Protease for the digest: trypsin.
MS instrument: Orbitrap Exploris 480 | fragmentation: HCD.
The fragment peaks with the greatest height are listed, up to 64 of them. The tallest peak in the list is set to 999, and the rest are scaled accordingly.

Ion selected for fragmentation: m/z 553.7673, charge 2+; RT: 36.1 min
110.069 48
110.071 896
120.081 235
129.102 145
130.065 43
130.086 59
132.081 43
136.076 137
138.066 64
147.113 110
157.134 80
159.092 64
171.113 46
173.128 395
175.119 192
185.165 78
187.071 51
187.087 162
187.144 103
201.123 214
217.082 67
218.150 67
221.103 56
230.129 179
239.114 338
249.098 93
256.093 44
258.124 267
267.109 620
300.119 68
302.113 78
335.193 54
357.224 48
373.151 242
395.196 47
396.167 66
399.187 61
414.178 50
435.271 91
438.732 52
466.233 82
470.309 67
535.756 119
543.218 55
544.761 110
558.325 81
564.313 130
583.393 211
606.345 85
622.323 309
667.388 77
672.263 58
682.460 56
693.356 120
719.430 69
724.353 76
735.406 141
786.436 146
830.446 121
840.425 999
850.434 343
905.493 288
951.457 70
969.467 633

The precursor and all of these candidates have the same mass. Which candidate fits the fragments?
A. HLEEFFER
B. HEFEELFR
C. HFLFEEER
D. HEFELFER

Final answer: B, HEFEELFR. Matched fragment ions of the b and y series: 2 for A, 10 for B, 2 for C and 8 for D.

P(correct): 0.99
Assigned peaks:
imm H 110.071
imm F 120.081
y1+ 175.119
a2+ 239.114
b2-H2O+ 249.098
b2+ 267.109
b3-H2O+ 396.167
b3+ 414.178
y3+ 435.271
b4+ 543.218
p-H2O++ 544.761
y4+ 564.313
b5+ 672.263
y5+ 693.356
y6+ 840.425
y7-H2O+ 951.457
y7+ 969.467
Likely co-fragmented peptide: AWDIGVATM(ox)K (2+, m/z 554.28): y1+ 147.113, b2+ 258.124, b3+ 373.151, y3+ 395.196, y4+ 466.233, y6+ 622.323, y7+ 735.406, y8+ 850.434